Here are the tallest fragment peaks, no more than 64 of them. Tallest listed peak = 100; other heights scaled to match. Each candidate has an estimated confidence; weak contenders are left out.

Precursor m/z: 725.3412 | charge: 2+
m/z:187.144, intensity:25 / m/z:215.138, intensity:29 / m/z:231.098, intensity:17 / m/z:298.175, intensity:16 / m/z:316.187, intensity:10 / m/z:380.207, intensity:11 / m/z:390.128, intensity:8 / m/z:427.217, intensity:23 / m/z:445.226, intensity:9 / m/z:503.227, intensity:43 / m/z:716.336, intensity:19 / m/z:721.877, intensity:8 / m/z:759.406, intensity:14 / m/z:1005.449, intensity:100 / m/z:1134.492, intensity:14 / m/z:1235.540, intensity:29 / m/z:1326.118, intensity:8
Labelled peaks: y7 (759.406), y7 2+ (380.207), y9 (1005.449), y9 2+ (503.227), y10 (1134.492), y11 (1235.540), b2 (215.138), b3 (316.187), b4 (445.226), b3-H2O (298.175), b4-H2O (427.217), a2 (187.144), parent-H2O 2+ (716.336), int(TE) (231.098)
Suggested sequence: TLTEPC(+45.99)PLASESR (prob. 0.90)
PTMs: methylthio (MMTS) blocking on C6
Chemical formula: C59H100N16O22S2
Monoisotopic mass: 1448.6640 Da
Intensity explained: 94%
Backbone bonds with an ion: 4 of 12
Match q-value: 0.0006
From protein: GPI-anchor transamidase component PIGT (PIGT, Q969N2)
Protein positions: 267-279
Taxon: Homo sapiens
Precursor neutral mass: 1448.668 Da
Order not fixed by the main ion series: T1-L2, P5-C6, P7-R13

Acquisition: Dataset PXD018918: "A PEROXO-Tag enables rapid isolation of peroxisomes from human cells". In terms of species, the sample is from Homo sapiens. Conditions of this sample: strain: HEK293T; material: whole-cell lysate; extract: none (whole-cell digest); pool: Control-PEROXO and HA-PEROXO cells combined, high pH fractionated. Digestion: trypsin. Instrument for these spectra: Q Exactive HF-X.